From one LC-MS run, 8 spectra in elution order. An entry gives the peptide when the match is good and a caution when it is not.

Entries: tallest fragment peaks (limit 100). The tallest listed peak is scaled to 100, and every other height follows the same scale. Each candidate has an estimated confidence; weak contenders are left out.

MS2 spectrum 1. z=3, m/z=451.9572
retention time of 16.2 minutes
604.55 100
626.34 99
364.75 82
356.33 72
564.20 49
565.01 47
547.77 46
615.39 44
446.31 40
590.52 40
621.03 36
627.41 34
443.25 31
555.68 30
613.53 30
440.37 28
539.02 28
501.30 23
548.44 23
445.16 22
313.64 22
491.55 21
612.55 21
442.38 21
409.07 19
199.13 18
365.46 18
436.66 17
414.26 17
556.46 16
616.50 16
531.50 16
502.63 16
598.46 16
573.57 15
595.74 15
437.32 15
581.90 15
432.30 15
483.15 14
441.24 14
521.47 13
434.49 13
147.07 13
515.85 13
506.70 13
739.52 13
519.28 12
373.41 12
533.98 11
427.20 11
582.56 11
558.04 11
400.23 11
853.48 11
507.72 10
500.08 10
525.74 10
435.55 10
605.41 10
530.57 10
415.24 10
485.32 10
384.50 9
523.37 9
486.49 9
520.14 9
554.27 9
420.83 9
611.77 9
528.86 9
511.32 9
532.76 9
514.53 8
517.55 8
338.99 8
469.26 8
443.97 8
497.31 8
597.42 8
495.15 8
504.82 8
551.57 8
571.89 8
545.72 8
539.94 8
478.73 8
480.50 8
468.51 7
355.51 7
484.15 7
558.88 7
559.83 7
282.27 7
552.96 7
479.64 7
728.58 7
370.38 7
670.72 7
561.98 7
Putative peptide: LIRQDINKLIK
Estimated probability: 98%
PTMs: none | Chemical formula: C61H112N18O16 | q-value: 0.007
Annotation: 604.55 [b10++]; 626.34 [b5+]; 364.75 [y6++]; 564.20 [y9++]; 547.77 [b9++]; 615.39 [y5+]; 446.31 [precursor-H2O+++]; 621.03 [y10++]; 627.41 [b5+ iso1]; 501.30 [y4+]; 313.64 [b5++]; 491.55 [b8++]; 199.13 [a2+]; 616.50 [y5+ iso1]; 147.07 [y1+]; 739.52 [b6+]; 373.41 [y3+]; 427.20 [b7++]; 853.48 [b7+]; 511.32 [b4+]; 728.58 [y6+]; 370.38 [b6++]

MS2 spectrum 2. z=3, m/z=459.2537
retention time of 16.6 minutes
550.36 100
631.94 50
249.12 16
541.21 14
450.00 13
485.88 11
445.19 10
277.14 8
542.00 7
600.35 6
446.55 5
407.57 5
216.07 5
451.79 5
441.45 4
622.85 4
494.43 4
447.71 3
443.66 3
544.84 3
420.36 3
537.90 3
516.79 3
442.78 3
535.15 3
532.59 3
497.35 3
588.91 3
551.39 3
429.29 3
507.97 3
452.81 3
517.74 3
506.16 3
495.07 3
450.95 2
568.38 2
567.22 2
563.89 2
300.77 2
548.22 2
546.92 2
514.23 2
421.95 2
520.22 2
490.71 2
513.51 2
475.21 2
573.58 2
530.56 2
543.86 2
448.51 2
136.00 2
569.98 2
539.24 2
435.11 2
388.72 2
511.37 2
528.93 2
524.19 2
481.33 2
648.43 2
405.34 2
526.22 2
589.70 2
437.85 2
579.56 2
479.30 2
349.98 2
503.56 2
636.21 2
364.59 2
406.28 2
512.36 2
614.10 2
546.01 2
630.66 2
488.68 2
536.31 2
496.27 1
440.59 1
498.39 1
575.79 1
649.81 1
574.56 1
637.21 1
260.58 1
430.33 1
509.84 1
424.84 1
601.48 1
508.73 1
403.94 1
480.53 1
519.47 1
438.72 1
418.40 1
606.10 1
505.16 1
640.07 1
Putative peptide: IYELEKPLENK
Estimated probability: 80%
Annotation: 550.36 [y9++]; 631.94 [y10++]; 249.12 [a2+]; 541.21 [y9-H2O++]; 485.88 [y8++]; 277.14 [b2+]; 600.35 [y5+]; 601.48 [y5+ iso1]

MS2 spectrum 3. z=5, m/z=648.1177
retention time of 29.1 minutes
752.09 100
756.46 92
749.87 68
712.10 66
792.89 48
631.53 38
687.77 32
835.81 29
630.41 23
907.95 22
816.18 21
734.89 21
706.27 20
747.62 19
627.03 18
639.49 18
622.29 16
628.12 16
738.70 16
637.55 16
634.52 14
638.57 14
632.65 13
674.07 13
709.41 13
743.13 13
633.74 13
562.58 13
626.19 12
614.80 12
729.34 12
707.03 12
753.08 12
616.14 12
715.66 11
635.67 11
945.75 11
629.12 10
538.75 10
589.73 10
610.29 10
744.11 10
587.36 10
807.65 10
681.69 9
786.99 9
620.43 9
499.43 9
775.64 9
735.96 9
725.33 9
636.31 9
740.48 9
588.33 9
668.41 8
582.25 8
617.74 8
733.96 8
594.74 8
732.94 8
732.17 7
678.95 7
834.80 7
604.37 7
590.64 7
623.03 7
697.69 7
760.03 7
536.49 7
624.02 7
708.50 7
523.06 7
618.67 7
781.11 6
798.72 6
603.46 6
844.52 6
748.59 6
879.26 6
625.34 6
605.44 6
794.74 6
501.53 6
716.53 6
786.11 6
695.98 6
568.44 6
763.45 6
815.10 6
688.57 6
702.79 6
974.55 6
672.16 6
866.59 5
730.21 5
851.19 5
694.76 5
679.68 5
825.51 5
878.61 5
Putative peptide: NTSTLSEEEINKM[Oxidation]IQEAEENREADALKK
Estimated probability: 30%
Annotation: 752.09 [y13++]; 749.87 [y19+++]; 712.10 [y18+++]; 792.89 [y20+++]; 604.37 [b6+]

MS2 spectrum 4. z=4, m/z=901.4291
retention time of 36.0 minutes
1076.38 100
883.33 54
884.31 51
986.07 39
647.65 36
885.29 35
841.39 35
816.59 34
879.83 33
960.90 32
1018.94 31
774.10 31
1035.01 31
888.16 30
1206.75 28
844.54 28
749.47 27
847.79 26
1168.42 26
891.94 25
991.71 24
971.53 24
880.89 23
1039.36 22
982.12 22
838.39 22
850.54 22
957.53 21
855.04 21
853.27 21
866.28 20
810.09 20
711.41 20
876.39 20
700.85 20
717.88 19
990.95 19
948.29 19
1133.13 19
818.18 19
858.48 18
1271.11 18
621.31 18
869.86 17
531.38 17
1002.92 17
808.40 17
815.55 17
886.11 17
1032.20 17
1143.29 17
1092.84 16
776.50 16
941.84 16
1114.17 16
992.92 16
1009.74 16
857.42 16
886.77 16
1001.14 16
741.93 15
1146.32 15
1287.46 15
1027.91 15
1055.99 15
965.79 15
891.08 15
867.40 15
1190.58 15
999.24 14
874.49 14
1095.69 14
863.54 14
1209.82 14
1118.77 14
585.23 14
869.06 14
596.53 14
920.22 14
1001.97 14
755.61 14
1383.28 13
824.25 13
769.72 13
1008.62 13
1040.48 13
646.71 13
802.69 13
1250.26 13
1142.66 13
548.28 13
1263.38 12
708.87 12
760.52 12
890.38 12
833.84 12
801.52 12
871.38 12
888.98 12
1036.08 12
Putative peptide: no confident match

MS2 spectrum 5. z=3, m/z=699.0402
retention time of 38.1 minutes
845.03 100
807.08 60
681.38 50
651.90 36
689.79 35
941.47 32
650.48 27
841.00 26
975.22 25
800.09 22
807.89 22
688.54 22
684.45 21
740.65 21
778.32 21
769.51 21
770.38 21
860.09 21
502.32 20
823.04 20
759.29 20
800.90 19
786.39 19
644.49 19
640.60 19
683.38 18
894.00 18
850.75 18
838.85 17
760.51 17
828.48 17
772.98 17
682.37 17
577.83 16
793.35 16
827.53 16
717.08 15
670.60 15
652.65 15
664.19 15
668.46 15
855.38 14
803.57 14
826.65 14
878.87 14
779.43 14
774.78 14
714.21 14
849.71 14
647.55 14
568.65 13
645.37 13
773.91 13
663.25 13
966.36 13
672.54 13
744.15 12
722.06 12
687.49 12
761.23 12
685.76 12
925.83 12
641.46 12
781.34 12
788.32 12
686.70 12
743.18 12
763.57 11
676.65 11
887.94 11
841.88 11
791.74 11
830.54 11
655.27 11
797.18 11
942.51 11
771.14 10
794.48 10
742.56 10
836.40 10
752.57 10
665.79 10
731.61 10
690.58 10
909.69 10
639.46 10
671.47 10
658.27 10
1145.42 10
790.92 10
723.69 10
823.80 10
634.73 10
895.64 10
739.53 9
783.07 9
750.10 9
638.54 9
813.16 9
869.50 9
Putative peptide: ELDKTVLNLQYQFQEVK
Estimated probability: 55%
Annotation: 941.47 [y7+]; 778.32 [y6+]; 577.83 [b10++]; 779.43 [y6+ iso1]; 942.51 [y7+ iso1]; 869.50 [y14++]

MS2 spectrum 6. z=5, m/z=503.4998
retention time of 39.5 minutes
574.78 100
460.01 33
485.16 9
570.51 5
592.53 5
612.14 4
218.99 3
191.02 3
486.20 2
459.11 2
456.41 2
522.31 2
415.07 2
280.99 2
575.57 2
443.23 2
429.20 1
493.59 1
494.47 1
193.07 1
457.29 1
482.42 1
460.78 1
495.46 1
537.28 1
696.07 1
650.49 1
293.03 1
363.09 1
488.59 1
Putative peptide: FAPLHNPGALATIKAVKELIPNAK
Estimated probability: 60%
Annotation: 612.14 [y18+++]; 218.99 [b2+]; 191.02 [a2+]

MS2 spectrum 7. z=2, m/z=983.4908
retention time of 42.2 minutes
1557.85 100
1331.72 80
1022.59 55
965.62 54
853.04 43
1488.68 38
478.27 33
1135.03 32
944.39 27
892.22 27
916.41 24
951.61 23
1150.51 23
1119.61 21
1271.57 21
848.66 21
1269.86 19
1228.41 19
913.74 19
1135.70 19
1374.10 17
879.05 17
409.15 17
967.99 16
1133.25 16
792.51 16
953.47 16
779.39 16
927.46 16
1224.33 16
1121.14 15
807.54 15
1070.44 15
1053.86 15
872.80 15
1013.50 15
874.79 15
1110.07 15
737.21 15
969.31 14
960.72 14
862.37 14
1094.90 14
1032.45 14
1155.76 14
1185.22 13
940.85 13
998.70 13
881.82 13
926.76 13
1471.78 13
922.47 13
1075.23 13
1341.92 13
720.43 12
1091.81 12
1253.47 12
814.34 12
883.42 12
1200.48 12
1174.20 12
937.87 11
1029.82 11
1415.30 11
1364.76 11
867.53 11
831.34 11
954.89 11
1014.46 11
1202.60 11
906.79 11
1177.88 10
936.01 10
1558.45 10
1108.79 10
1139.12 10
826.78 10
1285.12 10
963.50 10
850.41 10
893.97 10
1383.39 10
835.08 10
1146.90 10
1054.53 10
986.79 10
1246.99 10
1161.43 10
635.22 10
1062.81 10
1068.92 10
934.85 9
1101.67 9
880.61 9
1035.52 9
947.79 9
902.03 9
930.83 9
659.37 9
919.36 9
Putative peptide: M[Oxidation]NFPEPVISQSLEPFSK
Estimated probability: 99%
PTMs: oxidation on M1 | Chemical formula: C89H136N20O28S | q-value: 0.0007
Annotation: 1557.85 [y14+]; 1331.72 [y12+]; 1022.59 [y9+]; 853.04 [y15++]; 1488.68 [b13+]; 478.27 [y4+]; 944.39 [b8+]; 1135.70 [y10+]; 409.15 [b3+]; 779.39 [y14++]; 927.46 [b8-NH3+]; 807.54 [y7+]; 1013.50 [b9-H2O+]; 720.43 [y6+]; 814.34 [b7-NH3+]; 831.34 [b7+]; 635.22 [b5+]

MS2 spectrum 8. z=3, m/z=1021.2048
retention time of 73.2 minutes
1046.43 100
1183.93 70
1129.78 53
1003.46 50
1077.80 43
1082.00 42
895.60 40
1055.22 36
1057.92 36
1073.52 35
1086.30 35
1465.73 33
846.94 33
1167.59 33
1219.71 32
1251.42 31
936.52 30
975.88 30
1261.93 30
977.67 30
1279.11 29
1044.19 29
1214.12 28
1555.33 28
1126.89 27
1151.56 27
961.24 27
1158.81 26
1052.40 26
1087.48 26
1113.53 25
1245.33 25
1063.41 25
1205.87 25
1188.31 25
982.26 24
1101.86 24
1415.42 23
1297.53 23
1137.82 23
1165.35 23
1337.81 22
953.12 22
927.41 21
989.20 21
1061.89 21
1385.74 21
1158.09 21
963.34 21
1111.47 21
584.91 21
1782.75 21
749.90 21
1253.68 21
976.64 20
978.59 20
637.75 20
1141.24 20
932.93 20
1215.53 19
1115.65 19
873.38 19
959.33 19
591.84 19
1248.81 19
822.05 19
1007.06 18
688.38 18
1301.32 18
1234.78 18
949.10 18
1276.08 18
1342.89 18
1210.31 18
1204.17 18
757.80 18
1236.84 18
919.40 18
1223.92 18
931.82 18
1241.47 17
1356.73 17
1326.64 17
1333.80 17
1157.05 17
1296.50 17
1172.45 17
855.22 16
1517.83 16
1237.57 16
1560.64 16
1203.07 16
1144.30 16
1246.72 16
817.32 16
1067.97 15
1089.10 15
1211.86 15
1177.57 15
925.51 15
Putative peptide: no confident match

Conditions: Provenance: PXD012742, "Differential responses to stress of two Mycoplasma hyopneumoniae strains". Organisms in this study: Mesomycoplasma hyopneumoniae J and Mesomycoplasma hyopneumoniae 7448. The study compares proteome responses to heat and oxidative stress between a pathogenic (7448) and a non-pathogenic (J) strain of Mycoplasma hyopneumoniae. Cultures of each strain were grown under control or stress conditions, with biological replicates each analysed twice by LC-MS/MS. Experimental condition: strain: 7448; treatment: control (no stress). Enzymatic digestion was performed using trypsin. Which instrument and fragmentation? LTQ Orbitrap Elite and CID. Fragments were measured at unit resolution, so match them within 0.5 m/z.